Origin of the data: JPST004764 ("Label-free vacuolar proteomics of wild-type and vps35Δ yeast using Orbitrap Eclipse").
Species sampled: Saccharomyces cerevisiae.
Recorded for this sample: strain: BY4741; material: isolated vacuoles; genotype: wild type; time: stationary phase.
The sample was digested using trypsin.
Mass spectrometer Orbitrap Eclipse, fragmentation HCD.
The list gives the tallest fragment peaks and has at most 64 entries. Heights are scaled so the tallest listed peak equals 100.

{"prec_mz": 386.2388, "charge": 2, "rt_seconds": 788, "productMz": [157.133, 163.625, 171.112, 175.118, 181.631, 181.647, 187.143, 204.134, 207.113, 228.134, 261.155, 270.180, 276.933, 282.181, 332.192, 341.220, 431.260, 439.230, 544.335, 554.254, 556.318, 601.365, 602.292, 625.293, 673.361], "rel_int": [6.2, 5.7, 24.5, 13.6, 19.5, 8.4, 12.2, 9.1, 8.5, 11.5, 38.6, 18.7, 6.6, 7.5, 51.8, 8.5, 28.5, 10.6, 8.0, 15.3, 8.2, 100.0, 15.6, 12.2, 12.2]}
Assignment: AVGLVAGGK (99%)
Elemental formula: C34H62N10O10 | Theoretical neutral mass: 770.4650 Da | Mass error: -2.6 ppm | Matched intensity: 63% | From protein: Sterol 24-C-methyltransferase ERG6 (ERG6, P25087) | Residues: 345-353 | Termini: one end was not made by the enzyme | Residues whose order the peaks leave open: A1-V2, G8-K9
Peak identities: 171.112 b2; 204.134 y2; 228.134 b3; 261.155 y3; 270.180 int(VGL); 332.192 y4; 341.220 b4; 431.260 y5; 601.365 y7